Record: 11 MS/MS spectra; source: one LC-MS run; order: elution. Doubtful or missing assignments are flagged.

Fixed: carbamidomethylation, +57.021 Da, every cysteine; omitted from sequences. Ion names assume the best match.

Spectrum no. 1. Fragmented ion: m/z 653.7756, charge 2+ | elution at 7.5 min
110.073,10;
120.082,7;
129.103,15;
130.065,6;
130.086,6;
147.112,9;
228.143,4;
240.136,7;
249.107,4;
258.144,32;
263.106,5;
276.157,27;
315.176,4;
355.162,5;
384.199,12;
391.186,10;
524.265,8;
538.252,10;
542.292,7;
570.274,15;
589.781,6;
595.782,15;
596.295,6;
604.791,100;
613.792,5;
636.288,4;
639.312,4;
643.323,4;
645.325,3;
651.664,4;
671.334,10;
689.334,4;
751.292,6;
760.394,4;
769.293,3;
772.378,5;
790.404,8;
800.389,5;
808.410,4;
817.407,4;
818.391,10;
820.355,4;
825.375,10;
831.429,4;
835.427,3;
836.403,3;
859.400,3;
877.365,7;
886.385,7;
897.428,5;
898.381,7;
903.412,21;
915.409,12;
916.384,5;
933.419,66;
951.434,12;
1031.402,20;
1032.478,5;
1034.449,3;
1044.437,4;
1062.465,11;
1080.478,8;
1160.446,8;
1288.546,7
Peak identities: 147.112 y1, 276.157 y2, 391.186 y3, 538.252 y4, 825.375 y6, 228.143 b2, 315.176 b3, 769.293 b6, 916.384 b7, 1031.402 b8, 1160.446 b9, 129.103 y1-H2O, 130.086 y1-NH3, 258.144 y2-H2O, 384.199 b4-H3PO4, 570.274 b5-H3PO4, 671.334 b6-H3PO4, 751.292 b6-H2O, 818.391 b7-H3PO4, 933.419 b8-H3PO4, 1062.465 b9-H3PO4, 604.791 p-H3PO4²⁺, 120.082 imm. F
Putative peptide: RASS[Phospho]WTFDEK (probable) / RAS[Phospho]SWTFDEK (outside chance)

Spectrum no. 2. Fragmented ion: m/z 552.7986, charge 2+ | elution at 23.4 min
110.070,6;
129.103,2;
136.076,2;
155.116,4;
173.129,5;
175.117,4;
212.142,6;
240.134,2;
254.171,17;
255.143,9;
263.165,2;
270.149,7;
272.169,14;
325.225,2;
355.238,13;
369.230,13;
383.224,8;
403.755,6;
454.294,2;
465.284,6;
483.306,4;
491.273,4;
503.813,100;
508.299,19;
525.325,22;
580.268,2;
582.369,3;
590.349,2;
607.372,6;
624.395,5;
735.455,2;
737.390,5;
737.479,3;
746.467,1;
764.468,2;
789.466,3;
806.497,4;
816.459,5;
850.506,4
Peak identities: 175.117 y1, 272.169 y2, 525.325 y4, 263.165 y4²⁺, 624.395 y5, 737.479 y6, 580.268 b5, 255.143 y2-NH3, 508.299 y4-NH3, 607.372 y5-NH3, 806.497 y7-H3PO4, 403.755 y7-H3PO4²⁺, 270.149 b3-H3PO4, 383.224 b4-H3PO4, 735.455 b7-H3PO4, 173.129 a2, 503.813 p-H3PO4²⁺
Putative peptide: SLS[Phospho]LVPRPR (probable)

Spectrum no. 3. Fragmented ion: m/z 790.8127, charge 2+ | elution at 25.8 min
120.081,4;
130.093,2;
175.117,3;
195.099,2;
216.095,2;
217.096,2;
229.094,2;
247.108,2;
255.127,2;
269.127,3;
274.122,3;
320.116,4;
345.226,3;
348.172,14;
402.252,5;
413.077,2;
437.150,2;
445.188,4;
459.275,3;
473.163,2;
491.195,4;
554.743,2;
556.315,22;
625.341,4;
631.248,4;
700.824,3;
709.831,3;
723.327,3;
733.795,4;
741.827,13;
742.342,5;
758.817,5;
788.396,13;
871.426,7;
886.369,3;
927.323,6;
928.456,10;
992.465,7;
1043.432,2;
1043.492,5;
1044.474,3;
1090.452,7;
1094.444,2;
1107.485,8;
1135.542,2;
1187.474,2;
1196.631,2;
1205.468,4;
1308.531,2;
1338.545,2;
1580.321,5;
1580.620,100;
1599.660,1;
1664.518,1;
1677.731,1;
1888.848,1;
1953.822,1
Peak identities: 175.117 y1, 345.226 y3, 402.252 y4, 459.275 y5, 556.315 y6, 723.327 y7, 886.369 y8, 1090.452 y10, 1205.468 y11, 733.795 y14²⁺, 229.094 b4, 491.195 b6, 625.341 y7-H3PO4, 788.396 y8-H3PO4, 992.465 y10-H3PO4, 1107.485 y11-H3PO4, 1187.474 y11-H2O, 631.248 b8-CH4SO, 927.323 b10-H3PO4, 1308.531 b15-H3PO4, 741.827 p-H3PO4²⁺, 758.817 p-CH4SO²⁺, 1580.620 p, 269.127 internal PGGG, 120.081 imm. F
Putative peptide: GGGGFDGM[Oxidation]YS[Phospho]PGGGLR (secure)

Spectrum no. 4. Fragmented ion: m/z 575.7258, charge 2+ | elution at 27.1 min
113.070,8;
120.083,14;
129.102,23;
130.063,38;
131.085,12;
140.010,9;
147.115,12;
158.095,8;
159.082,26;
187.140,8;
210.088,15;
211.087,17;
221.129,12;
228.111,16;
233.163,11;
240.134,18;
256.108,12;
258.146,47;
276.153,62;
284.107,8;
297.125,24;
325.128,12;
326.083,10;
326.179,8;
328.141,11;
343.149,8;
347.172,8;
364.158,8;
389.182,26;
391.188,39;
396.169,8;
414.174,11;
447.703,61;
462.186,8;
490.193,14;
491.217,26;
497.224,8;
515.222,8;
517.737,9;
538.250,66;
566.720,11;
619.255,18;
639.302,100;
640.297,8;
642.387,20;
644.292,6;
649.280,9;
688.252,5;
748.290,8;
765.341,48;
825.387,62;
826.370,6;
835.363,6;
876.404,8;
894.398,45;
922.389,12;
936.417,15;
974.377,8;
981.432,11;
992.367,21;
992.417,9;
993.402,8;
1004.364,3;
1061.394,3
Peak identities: 147.115 y1, 276.153 y2, 391.188 y3, 538.250 y4, 639.302 y5, 825.387 y6, 992.367 y7, 326.083 b3, 1004.364 b8, 129.102 y1-H2O, 258.146 y2-H2O, 894.398 y7-H3PO4, 974.377 y7-H2O, 447.703 y7-H3PO4²⁺, 981.432 y8-H3PO4, 1061.394 y8-H2O, 491.217 y8-H3PO4²⁺, 414.174 b4-H3PO4, 515.222 b5-H3PO4, 131.085 a2, 566.720 p-H2O²⁺, 120.083 imm. F
Putative peptide: ASS[Phospho]WTFDEK (secure)

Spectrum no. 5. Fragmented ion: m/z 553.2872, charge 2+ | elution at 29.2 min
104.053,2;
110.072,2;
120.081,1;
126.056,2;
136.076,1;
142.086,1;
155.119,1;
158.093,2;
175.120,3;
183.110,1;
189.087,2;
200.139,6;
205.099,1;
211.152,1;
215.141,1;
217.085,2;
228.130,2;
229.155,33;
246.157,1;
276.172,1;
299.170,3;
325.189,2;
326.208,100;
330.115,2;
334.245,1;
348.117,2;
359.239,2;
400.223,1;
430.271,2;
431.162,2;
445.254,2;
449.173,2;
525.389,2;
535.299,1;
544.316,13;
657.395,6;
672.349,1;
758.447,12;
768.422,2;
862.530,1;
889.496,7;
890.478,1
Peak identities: 175.120 y1, 246.157 y2, 359.239 y3, 430.271 y4, 544.316 y5, 657.395 y6, 758.447 y7, 889.496 y8, 445.254 y8²⁺, 217.085 b2, 348.117 b3, 449.173 b4, 158.093 y1-NH3, 330.115 b3-H2O, 431.162 b4-H2O, 189.087 a2, 299.170 internal INA, 104.053 imm. M
Putative peptide: DTMTINALAR (secure)

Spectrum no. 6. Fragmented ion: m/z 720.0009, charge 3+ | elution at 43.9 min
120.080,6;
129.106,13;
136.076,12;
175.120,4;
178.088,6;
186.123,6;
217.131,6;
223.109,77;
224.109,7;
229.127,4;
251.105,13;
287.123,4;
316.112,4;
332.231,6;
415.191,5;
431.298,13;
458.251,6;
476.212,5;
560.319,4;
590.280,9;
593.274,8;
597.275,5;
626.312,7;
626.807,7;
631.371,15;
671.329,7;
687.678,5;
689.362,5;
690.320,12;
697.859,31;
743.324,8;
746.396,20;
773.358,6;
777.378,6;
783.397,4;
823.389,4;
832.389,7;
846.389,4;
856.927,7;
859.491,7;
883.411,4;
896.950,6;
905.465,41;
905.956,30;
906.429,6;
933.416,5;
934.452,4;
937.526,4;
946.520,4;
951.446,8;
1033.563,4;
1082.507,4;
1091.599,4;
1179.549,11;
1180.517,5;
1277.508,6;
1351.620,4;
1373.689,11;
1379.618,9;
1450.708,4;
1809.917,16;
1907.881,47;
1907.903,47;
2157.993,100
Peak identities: 332.231 y3, 431.298 y4, 631.371 y6, 746.396 y7, 859.491 y8, 946.520 y9, 1033.563 y10, 832.389 y15²⁺, 1907.881 y17, 251.105 b2, 783.397 y15-H3PO4²⁺, 823.389 y15-H2O²⁺, 856.927 y16-H3PO4²⁺, 1809.917 y17-H3PO4, 905.465 y17-H3PO4²⁺, 223.109 a2, 2157.993 p, 316.112 internal DAE, 458.251 internal PFGR, 120.080 imm. F, 136.076 imm. Y
Putative peptide: SYPFGRYS[Phospho]SSSLDAEVGKK (uncertain) / SYPFGRYSS[Phospho]SSLDAEVGKK (outside chance) / SYPFGRYSSS[Phospho]SLDAEVGKK (outside chance)

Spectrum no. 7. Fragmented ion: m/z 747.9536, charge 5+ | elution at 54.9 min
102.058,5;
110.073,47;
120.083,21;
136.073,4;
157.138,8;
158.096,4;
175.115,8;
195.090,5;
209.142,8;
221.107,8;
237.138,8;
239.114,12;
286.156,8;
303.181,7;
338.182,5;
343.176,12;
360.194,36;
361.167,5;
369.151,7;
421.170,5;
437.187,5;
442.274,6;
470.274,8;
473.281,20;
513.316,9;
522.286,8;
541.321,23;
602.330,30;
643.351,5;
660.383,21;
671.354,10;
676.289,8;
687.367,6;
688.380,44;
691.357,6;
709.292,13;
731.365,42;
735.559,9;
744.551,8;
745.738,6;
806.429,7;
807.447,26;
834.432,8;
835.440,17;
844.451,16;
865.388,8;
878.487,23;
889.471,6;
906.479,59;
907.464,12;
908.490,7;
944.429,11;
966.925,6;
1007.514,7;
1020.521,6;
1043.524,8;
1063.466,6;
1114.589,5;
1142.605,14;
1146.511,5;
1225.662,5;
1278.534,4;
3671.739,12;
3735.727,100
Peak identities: 303.181 y3, 360.194 y4, 473.281 y5, 602.330 y6, 731.365 y7, 844.451 y8, 1007.514 y9, 343.176 y4-NH3, 744.551 p-NH3⁵⁺, 3735.727 p, 338.182 internal HVT, 437.187 internal CYI, 470.274 internal REIA, 110.073 imm. H, 120.083 imm. F, 136.073 imm. Y
Putative peptide: TTDDGKREIAAFFAHVTHETGHM[Oxidation]CYIEEIGGAR (uncertain)

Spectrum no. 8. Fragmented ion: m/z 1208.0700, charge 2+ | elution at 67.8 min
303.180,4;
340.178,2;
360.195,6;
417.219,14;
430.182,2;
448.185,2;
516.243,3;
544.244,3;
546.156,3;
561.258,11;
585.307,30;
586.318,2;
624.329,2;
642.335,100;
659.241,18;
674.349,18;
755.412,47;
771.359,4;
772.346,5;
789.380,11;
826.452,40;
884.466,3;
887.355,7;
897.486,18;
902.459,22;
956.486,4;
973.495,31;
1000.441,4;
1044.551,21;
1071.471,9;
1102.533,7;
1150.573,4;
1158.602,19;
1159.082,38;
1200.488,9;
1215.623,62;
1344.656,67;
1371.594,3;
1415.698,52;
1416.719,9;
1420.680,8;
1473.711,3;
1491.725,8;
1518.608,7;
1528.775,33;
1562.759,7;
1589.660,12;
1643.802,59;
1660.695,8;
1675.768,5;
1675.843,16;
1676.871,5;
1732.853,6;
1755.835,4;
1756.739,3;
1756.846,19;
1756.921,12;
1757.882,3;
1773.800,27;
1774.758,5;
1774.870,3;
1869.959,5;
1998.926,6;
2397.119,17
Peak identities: 303.180 y3, 360.195 y4, 417.219 y5, 585.307 y7, 642.335 y8, 755.412 y9, 826.452 y10, 897.486 y11, 1044.551 y12, 1158.602 y13, 1215.623 y14, 1344.656 y15, 1415.698 y16, 1528.775 y17, 1643.802 y18, 1756.921 y19, 1869.959 y20, 546.156 b4, 659.241 b5, 887.355 b7, 1000.441 b8, 1071.471 b9, 1371.594 b12, 1589.660 b14, 1660.695 b15, 1773.800 b16, 1998.926 b19, 448.185 b4-H3PO4, 561.258 b5-H3PO4, 674.349 b6-H3PO4, 789.380 b7-H3PO4, 902.459 b8-H3PO4, 973.495 b9-H3PO4, 1102.533 b10-H3PO4, 1420.680 b13-H3PO4, 1491.725 b14-H3PO4, 1562.759 b15-H3PO4, 1675.843 b16-H3PO4, 1732.853 b17-H3PO4, 1159.082 p-H3PO4²⁺
Putative peptide: S[Phospho]YTNLLDLAEGNFAALGPAGGGAR (probable) / SYT[Phospho]NLLDLAEGNFAALGPAGGGAR (outside chance)

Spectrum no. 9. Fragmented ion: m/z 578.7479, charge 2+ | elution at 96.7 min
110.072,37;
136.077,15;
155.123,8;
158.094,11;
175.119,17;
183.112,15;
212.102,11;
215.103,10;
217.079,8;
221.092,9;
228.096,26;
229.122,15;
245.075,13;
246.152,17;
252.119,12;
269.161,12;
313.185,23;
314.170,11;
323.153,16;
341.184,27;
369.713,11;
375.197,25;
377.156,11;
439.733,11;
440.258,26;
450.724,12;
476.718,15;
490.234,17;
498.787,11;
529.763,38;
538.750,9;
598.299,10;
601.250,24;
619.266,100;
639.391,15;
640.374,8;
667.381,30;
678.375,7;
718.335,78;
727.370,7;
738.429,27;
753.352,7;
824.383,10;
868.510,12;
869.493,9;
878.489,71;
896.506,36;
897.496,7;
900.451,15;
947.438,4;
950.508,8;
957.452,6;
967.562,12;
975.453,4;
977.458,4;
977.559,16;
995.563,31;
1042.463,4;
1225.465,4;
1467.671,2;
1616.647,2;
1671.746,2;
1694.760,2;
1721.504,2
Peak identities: 175.119 y1, 246.152 y2, 375.197 y3, 619.266 y5, 718.335 y6, 158.094 y1-NH3, 601.250 y5-H2O, 900.451 y8-H3PO4, 450.724 y8-H3PO4²⁺, 957.452 y9-H3PO4, 228.096 b3-H3PO4, 341.184 b4-H3PO4, 440.258 b5-H3PO4, 529.763 p-H3PO4²⁺, 217.079 internal ED-CO, 245.075 internal ED
Putative peptide: TGS[Phospho]LVEDEAR (secure)

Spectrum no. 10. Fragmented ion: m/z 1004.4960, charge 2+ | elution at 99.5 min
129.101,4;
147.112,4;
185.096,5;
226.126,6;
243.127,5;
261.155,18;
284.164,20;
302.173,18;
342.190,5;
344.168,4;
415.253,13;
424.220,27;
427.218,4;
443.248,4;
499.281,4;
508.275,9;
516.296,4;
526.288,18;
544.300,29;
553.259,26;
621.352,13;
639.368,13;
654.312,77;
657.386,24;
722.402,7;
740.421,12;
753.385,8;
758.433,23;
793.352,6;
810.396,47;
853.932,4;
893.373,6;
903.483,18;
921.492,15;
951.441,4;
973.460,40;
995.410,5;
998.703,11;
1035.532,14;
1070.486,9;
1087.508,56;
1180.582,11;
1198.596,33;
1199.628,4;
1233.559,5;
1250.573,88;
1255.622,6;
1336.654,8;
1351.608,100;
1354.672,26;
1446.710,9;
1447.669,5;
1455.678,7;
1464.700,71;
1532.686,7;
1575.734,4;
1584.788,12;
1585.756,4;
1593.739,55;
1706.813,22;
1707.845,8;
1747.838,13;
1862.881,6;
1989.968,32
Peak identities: 147.112 y1, 261.155 y2, 424.220 y3, 553.259 y4, 654.312 y5, 753.385 y6, 810.396 y7, 973.460 y8, 1087.508 y9, 1250.573 y10, 1351.608 y11, 1464.700 y12, 1593.739 y13, 1706.813 y14, 853.932 y14²⁺, 302.173 b3, 415.253 b4, 544.300 b5, 657.386 b6, 758.433 b7, 921.492 b8, 1035.532 b9, 1198.596 b10, 1255.622 b11, 1354.672 b12, 1584.788 b14, 1747.838 b15, 129.101 y1-H2O, 1070.486 y9-NH3, 1233.559 y10-NH3, 1446.710 y12-H2O, 1447.669 y12-NH3, 1575.734 y13-H2O, 185.096 b2-H2O, 284.164 b3-H2O, 526.288 b5-H2O, 639.368 b6-H2O, 740.421 b7-H2O, 903.483 b8-H2O, 1180.582 b10-H2O, 1336.654 b12-H2O, 443.248 internal TVLE
Putative peptide: TTVLELTYNYGVTEYNK (secure)

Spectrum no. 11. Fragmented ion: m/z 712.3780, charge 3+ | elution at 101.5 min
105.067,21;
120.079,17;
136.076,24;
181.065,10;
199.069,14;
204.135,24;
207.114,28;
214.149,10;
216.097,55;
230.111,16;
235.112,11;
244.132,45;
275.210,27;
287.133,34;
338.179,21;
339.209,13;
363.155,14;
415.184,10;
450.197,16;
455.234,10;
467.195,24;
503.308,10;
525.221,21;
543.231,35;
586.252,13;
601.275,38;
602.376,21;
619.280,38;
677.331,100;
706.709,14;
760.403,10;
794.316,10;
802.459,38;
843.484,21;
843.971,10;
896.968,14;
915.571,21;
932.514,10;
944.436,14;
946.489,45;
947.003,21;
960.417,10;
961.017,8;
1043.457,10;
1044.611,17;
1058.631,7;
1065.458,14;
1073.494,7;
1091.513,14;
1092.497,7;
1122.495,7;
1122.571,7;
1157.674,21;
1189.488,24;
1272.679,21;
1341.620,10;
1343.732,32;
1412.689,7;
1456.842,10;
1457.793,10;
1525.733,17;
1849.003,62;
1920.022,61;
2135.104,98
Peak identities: 275.210 y2, 602.376 y5, 802.459 y7, 1044.611 y9, 1157.674 y10, 1343.732 y12, 1456.842 y13, 843.484 y15²⁺, 1849.003 y16, 1920.022 y17, 216.097 b2, 287.133 b3, 450.197 b4, 199.069 b2-NH3, 706.709 p-NH3³⁺, 2135.104 p, 415.184 internal AEVD, 136.076 imm. Y
Putative peptide: SQAYTQLADLELAEVDIKK (secure)

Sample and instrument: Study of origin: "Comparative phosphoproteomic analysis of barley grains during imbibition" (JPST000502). Embryos from imbibed half-grains were extracted in 8 M urea, digested with Lys-C and trypsin, and SDB-XC desalted. Phosphopeptides were enriched by HAMMOC titania tips and analysed by LC-MS/MS on a TripleTOF 5600. Protein cleavage by trypsin. Recorded on TripleTOF 5600.